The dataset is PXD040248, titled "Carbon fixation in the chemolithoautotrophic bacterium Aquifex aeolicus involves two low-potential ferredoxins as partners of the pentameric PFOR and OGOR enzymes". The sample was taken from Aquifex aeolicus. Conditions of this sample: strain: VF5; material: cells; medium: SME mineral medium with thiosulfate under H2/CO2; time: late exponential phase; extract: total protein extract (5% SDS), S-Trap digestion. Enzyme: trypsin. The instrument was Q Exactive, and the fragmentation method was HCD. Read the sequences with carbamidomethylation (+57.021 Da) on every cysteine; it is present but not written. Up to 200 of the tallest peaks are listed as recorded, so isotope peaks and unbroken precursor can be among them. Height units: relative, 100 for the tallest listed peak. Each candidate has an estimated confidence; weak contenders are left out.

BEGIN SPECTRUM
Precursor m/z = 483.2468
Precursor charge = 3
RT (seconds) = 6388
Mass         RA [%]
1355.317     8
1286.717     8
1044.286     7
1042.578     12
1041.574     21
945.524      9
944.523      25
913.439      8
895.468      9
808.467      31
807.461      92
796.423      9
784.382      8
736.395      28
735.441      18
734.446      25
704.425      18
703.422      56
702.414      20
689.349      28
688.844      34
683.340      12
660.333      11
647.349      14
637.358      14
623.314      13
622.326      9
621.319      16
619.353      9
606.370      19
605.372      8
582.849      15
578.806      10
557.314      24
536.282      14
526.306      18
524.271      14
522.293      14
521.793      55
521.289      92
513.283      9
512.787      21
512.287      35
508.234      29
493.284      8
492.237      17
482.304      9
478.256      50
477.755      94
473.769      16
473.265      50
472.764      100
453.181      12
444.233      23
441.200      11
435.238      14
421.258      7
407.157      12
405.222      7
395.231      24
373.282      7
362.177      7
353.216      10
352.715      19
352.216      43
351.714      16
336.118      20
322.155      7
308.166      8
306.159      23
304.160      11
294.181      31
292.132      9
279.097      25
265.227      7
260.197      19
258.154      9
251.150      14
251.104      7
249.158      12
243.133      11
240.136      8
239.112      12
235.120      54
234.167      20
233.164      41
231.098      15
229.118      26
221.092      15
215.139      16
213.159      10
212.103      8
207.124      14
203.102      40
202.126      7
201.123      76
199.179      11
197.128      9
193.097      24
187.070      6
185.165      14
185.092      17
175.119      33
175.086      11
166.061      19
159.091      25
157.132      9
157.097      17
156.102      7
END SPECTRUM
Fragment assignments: 292.132 = b3; 294.181 = y2; 336.118 = int(GYD); 395.231 = y3; 405.222 = int(PHGL); 407.157 = b4; 421.258 = int(HGLI); 472.764 = y8²⁺; 473.265 = y8²⁺ isotope; 473.769 = y8²⁺ 2nd isotope; 512.287 = y9-H2O²⁺; 512.787 = y9-H2O²⁺ isotope; 521.289 = y9²⁺; 521.793 = y9²⁺ isotope; 522.293 = y9²⁺ 2nd isotope; 524.271 = y4; 578.806 = y10²⁺; 619.353 = y5-H2O; 637.358 = y5; 647.349 = int(PHGLIE); 660.333 = y11²⁺; 688.844 = y12²⁺; 689.349 = y12²⁺ isotope; 807.461 = y7; 808.467 = y7 isotope; 944.523 = y8; 945.524 = y8 isotope; 1041.574 = y9; 1042.578 = y9 isotope
Likeliest peptide: AGYDPHGLIETFK
Posterior probability: 0.99
PTMs: none
Explained intensity: 36%
Source protein: Peptidase M48 domain-containing protein (aq_972, O67101)
Taxon: Aquifex aeolicus
Measured neutral mass: 1446.719 Da
Order not fixed by the main ion series: G7-L8, F12-K13